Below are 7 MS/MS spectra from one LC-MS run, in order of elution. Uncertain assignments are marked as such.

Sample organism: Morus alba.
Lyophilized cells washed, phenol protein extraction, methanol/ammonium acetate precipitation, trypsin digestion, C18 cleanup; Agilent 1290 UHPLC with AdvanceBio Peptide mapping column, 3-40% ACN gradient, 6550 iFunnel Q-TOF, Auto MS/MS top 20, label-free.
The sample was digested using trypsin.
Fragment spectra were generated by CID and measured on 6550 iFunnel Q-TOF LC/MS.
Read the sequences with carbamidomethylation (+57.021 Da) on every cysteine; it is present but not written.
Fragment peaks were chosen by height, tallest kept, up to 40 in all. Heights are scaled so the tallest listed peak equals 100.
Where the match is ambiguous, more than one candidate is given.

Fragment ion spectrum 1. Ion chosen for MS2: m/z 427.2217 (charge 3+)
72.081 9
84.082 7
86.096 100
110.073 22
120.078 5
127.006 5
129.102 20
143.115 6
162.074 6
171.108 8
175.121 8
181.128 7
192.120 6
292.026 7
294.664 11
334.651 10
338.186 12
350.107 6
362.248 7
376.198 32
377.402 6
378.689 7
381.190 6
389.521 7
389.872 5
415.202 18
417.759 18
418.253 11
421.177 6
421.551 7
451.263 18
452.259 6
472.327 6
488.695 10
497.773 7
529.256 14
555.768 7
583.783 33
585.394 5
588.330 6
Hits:
1) LGDKDYHLYR (prob. 0.99)
Interpreted peaks:
86.096	immonium L/I
110.073	immonium H
143.115	a2
175.121	y1
294.664	y4²⁺
338.186	y2
376.198	y5²⁺
415.202	b7²⁺
421.551	prec-NH3³⁺
451.263	y3
529.256	b5
583.783	y9²⁺
588.330	y4

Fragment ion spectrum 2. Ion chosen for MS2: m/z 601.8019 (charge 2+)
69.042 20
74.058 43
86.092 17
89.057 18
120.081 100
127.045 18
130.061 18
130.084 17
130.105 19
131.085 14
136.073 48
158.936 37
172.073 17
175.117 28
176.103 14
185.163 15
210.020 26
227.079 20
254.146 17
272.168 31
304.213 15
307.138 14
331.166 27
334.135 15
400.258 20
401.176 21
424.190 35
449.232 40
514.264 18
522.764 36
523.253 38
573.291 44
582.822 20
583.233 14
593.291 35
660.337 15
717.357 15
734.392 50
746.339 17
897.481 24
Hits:
1) GTFYGNYKPR (prob. 0.99)
Interpreted peaks:
74.058	immonium T
120.081	immonium F
136.073	immonium Y
172.073	int GN
175.117	y1
272.168	y2
449.232	y7²⁺
522.764	y8²⁺
573.291	y9²⁺
593.291	prec-NH3²⁺
660.337	y5-NH3
717.357	y6-NH3
734.392	y6

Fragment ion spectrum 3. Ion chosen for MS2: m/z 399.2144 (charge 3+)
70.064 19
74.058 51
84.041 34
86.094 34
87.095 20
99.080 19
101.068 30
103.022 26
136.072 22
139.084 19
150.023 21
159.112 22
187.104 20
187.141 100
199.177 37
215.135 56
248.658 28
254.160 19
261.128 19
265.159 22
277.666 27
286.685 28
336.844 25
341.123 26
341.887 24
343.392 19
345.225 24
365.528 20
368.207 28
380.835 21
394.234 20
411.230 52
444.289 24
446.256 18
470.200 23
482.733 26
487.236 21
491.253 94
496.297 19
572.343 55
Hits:
1) TLCPDLHIAR (prob. 0.75)
Interpreted peaks:
70.064	immonium P
86.094	immonium L/I
187.141	a2
215.135	b2
248.658	y4²⁺
365.528	y9³⁺
411.230	y7²⁺
482.733	y8-NH3²⁺
491.253	y8²⁺
496.297	y4

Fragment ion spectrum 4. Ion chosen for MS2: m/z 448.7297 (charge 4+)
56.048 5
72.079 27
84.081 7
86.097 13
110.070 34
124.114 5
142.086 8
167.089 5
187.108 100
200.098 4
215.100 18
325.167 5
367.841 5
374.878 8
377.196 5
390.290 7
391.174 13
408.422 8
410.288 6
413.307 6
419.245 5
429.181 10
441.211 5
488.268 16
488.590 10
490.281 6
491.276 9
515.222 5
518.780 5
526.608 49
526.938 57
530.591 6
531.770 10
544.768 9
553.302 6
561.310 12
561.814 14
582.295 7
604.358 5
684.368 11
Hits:
1) DVDGFHPLNIGHLAMR (prob. 0.90)
Interpreted peaks:
72.079	immonium V
86.097	immonium L/I
110.070	immonium H
187.108	a2
215.100	b2
377.196	y3
441.211	b8²⁺
488.268	y13³⁺
490.281	y4
526.608	y14³⁺
526.938	y14³⁺ M+1
561.310	y10²⁺
561.814	y10²⁺ M+1
684.368	y6

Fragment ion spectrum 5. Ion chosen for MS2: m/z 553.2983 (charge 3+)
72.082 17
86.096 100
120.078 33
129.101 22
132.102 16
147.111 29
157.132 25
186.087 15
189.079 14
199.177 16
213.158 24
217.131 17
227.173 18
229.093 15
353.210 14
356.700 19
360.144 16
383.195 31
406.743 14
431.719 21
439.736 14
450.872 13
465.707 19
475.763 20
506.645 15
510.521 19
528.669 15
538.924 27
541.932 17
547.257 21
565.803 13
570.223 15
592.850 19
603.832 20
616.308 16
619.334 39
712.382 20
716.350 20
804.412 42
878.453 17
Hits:
1) EADIVIAAAGQPMMIK (prob. 0.90)
Interpreted peaks:
72.082	immonium V
86.096	immonium L/I
129.101	y1-H2O
147.111	y1
565.803	y11²⁺
619.334	y5
712.382	b7
804.412	y7

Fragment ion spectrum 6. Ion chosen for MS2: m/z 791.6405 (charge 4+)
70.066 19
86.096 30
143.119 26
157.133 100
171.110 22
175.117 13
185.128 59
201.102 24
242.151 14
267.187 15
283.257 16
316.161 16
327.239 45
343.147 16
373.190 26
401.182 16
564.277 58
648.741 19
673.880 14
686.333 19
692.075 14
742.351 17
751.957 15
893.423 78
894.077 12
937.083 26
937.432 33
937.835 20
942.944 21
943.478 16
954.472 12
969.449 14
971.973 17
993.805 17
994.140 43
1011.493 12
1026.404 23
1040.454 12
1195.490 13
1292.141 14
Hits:
1) AIGLMPMIDQGEKDDKIIAVCADDPEYR (prob. 0.90)
Interpreted peaks:
70.066	immonium P
86.096	immonium L/I
157.133	a2
175.117	y1
185.128	b2
242.151	b3
564.277	y4
893.423	y23³⁺
937.083	y24³⁺
954.472	y16²⁺
993.805	y26³⁺
994.140	y26³⁺ M+1
1195.490	y10

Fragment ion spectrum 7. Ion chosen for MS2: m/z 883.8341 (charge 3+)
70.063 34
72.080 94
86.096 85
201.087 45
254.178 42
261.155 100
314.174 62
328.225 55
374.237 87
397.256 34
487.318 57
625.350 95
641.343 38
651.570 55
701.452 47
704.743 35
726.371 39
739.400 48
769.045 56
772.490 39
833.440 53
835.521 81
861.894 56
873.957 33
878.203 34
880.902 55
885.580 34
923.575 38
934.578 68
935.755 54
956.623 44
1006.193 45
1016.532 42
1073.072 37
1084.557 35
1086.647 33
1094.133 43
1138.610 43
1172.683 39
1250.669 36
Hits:
1) NQRPLLIVAEDVESEALATLIINK (prob. 0.90)
Interpreted peaks:
70.063	immonium P
72.080	immonium V
86.096	immonium L/I
201.087	int AE
261.155	y2
374.237	y3
487.318	y4
625.350	b11²⁺
701.452	y6
739.400	b13²⁺
772.490	y7
835.521	b7
873.957	b16-H2O²⁺
885.580	y8
934.578	b8
956.623	y9
1016.532	b19-H2O²⁺
1073.072	b20-H2O²⁺
1138.610	b21²⁺
1172.683	y11